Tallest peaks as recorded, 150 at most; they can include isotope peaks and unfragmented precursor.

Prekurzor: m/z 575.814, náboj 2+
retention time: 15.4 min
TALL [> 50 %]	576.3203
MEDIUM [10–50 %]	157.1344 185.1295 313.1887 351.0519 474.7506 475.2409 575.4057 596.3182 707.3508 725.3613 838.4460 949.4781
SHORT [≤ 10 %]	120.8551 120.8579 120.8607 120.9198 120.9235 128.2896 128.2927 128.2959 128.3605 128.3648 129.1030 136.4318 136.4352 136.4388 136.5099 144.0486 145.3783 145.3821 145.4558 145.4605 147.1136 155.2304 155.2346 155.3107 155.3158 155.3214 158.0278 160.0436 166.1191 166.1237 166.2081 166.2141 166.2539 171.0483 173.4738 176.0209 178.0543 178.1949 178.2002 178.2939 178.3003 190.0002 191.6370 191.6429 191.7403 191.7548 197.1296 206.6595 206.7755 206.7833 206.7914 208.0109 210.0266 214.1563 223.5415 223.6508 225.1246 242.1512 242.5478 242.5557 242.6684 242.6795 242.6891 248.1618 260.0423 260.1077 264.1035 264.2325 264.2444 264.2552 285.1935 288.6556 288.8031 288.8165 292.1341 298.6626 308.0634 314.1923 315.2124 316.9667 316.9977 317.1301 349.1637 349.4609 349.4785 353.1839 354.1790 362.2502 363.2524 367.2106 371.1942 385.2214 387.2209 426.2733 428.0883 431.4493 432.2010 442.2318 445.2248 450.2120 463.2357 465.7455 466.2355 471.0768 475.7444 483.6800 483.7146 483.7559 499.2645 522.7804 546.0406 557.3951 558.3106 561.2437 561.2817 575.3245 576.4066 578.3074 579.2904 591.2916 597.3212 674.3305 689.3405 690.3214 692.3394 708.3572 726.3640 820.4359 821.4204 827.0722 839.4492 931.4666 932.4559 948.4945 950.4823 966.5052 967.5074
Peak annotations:
147.1136 y1
248.1618 y2
385.2214 y3
499.2645 y4
596.3182 y5
298.6626 y5++
725.3613 y6
838.4460 y7
966.5052 y8
483.7559 y8++
185.1295 b2
313.1887 b3
426.2733 b4
129.1030 y1-H2O
367.2106 y3-H2O
578.3074 y5-H2O
579.2904 y5-NH3
707.3508 y6-H2O
354.1790 y6-H2O++
820.4359 y7-H2O
821.4204 y7-NH3
948.4945 y8-H2O
949.4781 y8-NH3
474.7506 y8-H2O++
475.2409 y8-NH3++
157.1344 a2
285.1935 a3
214.1563 internal LQ-CO
242.1512 internal LQ
349.1637 internal PNH
353.1839 internal QIE-H2O
371.1942 internal QIE
450.2120 internal PNHT
314.1923 b3 M+1
475.7444 y8-NH3++ M+1
597.3212 y5 M+1
708.3572 y6-H2O M+1
726.3640 y6 M+1
839.4492 y7 M+1
950.4823 y8-NH3 M+1
967.5074 y8 M+1
Leading candidate: ALQIEPNHTK
How sure: confident
Modified residues: none
Source protein: RNA polymerase alpha subunit C-terminal domain-containing protein (KsCSTR_05280, Q1Q053)
Location: 186-195
Organism: Kuenenia stuttgartiensis
Order not fixed by the main ion series: A1-L2

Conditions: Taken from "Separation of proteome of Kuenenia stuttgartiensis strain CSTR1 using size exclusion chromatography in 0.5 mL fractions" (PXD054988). The biological material was derived from Candidatus Kuenenia stuttgartensis. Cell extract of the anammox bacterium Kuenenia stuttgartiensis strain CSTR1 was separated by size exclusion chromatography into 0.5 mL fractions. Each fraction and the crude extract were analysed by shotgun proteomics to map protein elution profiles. Conditions of this sample: run type: fraction series; strain: CSTR1; material: cell extract; extract: size exclusion fraction F3 (0.5 mL); fraction: F3. Digestion protease: trypsin. MS/MS on Orbitrap Fusion, fragmentation by HCD.